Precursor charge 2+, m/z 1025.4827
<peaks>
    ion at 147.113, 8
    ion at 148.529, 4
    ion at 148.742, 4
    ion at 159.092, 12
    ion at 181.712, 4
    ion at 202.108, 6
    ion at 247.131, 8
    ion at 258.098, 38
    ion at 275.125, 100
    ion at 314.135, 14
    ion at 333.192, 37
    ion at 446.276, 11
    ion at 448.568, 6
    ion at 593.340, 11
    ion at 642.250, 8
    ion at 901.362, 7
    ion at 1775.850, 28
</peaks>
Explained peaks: 147.113 y1, 333.192 y2, 446.276 y3, 593.340 y4, 1775.850 y15, 275.125 b2, 247.131 a2, 159.092 Imm-W
Call: HHSNSSYSPANFQFLWK [0.90]
Chemical formula: C95H128N26O26; Calculated mass: 2048.9493 Da; Precursor error: +0.8 ppm; Cleavages seen: 5 of 16; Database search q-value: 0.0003; Measured neutral mass: 2048.951 Da

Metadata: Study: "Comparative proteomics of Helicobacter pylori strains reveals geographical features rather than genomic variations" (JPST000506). The sample: organism: Helicobacter pylori. The peptides result from digestion with trypsin.